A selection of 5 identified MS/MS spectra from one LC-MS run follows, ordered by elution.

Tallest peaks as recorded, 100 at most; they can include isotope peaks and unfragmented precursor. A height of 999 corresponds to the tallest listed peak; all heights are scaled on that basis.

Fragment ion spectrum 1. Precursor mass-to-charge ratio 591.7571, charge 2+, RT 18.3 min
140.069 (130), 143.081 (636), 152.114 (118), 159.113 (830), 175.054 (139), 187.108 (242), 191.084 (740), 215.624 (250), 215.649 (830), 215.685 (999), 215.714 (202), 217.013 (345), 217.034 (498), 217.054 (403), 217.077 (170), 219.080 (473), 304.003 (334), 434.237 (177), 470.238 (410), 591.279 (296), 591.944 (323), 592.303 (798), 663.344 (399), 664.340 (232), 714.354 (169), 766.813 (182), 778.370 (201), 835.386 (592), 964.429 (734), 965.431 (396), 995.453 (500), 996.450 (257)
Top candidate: SMEGDAGTATSR
ID confidence: 0.90
Other candidates: none close
Error: +1.2 ppm; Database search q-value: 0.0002; Taxon: Bos taurus; Order not fixed by the main ion series: S1-M2, A6-T8, A9-R12
Interpreted peaks: 434.24: y4+; 663.34: y7+; 778.37: y8+; 835.39: y9+; 964.43: y10+; 219.08: b2+; 191.08: a2+; 965.43: y10+ iso1

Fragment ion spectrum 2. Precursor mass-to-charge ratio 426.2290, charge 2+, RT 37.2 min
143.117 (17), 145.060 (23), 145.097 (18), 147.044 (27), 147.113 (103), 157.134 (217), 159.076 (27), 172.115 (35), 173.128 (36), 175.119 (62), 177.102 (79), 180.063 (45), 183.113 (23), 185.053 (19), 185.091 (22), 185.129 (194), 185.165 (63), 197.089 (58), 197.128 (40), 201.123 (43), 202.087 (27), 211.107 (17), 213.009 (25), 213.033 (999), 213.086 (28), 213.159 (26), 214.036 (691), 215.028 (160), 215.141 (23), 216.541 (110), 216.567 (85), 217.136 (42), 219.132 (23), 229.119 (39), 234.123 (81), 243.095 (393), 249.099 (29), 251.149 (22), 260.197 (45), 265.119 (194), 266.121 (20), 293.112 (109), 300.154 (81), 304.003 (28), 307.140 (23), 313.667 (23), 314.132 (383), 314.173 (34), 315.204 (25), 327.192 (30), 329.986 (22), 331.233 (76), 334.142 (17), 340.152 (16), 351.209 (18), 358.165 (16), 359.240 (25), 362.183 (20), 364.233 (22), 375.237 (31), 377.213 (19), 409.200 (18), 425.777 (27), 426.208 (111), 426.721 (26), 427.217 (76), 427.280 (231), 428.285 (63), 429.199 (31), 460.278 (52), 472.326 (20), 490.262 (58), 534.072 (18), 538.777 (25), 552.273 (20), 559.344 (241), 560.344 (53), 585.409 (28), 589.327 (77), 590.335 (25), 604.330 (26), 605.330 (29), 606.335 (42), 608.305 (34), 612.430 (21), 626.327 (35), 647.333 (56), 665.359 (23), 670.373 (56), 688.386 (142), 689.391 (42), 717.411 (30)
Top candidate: YEVEALK
ID confidence: 0.99
Other candidates: none close
Error: -0.2 ppm; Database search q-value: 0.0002; Taxon: Bos taurus; Order not fixed by the main ion series: none
Interpreted peaks: 147.11: y1+; 260.20: y2+; 331.23: y3+; 460.28: y4+; 559.34: y5+; 688.39: y6+; 293.11: b2+; 670.37: y6-H2O+; 265.12: a2+; 266.12: a2+ iso1; 560.34: y5+ iso1; 689.39: y6+ iso1

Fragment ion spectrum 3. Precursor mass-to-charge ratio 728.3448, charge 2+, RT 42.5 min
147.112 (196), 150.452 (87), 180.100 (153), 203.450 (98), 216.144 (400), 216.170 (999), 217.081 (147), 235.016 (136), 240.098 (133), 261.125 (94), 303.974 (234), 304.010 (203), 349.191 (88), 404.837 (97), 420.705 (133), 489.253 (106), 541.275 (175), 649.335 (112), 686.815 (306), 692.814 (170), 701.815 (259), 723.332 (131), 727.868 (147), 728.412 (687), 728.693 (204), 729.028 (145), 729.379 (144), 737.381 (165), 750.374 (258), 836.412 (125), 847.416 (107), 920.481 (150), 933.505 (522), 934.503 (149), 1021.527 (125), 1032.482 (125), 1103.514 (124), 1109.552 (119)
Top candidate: DTMSTGLTGAM[Oxidation]GVAK
ID confidence: 0.90
Other candidates: none close
Error: +0.4 ppm; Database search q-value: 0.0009; Taxon: Bos taurus; Order not fixed by the main ion series: D1-T2, M3-S4, G6-L7, G9-A14
Interpreted peaks: 147.11: y1+; 649.34: y7+; 750.37: y8+; 920.48: y10+; 1021.53: y11+; 217.08: b2+

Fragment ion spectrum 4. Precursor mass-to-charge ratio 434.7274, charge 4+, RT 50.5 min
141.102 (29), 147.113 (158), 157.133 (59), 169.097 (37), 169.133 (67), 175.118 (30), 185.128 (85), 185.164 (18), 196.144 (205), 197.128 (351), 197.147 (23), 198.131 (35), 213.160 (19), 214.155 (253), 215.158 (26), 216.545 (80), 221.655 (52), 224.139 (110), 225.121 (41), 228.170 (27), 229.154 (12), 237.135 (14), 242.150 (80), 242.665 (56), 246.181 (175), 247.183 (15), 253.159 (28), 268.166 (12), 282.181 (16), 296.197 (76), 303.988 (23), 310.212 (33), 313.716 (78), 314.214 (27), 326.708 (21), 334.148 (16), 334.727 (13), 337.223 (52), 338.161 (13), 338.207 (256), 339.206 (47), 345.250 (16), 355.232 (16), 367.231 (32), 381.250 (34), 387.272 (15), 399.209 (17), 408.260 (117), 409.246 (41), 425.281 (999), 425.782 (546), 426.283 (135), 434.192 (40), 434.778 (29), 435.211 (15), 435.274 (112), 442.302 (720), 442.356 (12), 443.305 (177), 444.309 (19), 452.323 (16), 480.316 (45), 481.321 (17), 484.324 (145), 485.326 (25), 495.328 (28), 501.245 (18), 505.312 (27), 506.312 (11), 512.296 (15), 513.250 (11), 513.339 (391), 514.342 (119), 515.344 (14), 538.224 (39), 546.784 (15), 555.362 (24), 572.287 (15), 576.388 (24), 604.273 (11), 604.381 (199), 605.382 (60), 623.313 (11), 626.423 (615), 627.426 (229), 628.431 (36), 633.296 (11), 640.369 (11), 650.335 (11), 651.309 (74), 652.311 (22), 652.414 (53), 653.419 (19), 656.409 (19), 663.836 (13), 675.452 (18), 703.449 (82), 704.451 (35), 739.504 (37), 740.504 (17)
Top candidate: LQPAFSSQDLHIHSR
ID confidence: 0.90
Other candidates: none close
Error: +0.2 ppm; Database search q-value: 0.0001; Order not fixed by the main ion series: L1-Q2, P3-A4, F5-S6, S7-H11, H13-S14
Interpreted peaks: 175.12: y1+; 399.21: y3+; 512.30: y4+; 546.78: y9++; 663.84: y11++; 242.15: b2+; 224.14: b2-H2O+; 225.12: b2-NH3+; 214.16: a2+; 215.16: a2+ iso1

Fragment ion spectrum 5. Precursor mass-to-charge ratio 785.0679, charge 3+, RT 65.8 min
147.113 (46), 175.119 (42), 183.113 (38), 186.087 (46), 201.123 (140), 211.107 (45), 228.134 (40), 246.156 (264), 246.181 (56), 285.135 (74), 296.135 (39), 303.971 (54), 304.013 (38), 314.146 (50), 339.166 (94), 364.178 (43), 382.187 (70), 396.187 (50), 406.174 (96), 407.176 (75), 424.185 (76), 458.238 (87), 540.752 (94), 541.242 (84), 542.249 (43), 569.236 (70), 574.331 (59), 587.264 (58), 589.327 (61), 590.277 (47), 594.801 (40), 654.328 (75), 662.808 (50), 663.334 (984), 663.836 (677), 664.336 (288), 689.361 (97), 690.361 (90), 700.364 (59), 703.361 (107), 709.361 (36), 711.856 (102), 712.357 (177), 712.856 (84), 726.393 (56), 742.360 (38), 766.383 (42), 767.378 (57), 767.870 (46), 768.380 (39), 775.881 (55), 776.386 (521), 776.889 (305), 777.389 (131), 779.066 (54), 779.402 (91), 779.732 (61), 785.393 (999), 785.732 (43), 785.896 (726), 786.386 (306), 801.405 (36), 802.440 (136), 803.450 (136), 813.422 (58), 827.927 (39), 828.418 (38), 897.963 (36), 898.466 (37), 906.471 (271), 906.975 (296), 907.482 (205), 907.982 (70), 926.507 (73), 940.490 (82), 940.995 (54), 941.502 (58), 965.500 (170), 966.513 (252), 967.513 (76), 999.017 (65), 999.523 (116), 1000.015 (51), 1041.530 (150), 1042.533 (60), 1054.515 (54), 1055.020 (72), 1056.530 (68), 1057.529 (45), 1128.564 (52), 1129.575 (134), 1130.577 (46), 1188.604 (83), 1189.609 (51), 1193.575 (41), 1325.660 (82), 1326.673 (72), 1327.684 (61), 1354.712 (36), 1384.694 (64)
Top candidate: EVQGQPLAHSLHDLQLEPDAR
ID confidence: 0.99
Other candidates: none close
Error: -0.1 ppm; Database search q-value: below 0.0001; Taxon: Bos taurus; Order not fixed by the main ion series: E1-Q3, G4-Q5, P6-L7, A8-L11, D13-L14, L16-E17, P18-D19
Interpreted peaks: 175.12: y1+; 246.16: y2+; 458.24: y4+; 700.36: y6+; 828.42: y7+; 1056.53: y9+; 1193.58: y10+; 801.41: y14++; 906.47: y16++; 999.02: y18++; 1054.52: b19++; 285.14: y5-H2O++; 897.96: y16-NH3++; 211.11: b2-H2O+; 339.17: b3-H2O+; 396.19: b4-H2O+; 201.12: a2+; 779.07: p-H2O+++; 779.40: p-NH3+++; 296.14: AHS internal; 314.15: QGQ internal; 779.73: p-NH3+++ iso1; 898.47: y16-NH3++ iso1; 906.98: y16++ iso1; 907.48: y16++ iso2; 907.98: y16++ iso3; 999.52: y18++ iso1; 1055.02: b19++ iso1; 1057.53: y9+ iso1
Likely co-fragmented peptide: QGGPTYYIDTNALR, charge 2, m/z 784.89; its peaks: 186.09: b2+; 574.33: y5+; 689.36: y6+; 802.44: y7+; 965.50: y8+; 1128.56: y9+; 1326.67: y11+

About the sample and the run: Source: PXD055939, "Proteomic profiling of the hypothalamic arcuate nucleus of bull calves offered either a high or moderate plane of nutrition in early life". Organism: Bos taurus. Sample details: material: hypothalamic arcuate nucleus. Digest: trypsin. Instrument and fragmentation method: Q Exactive HF, HCD.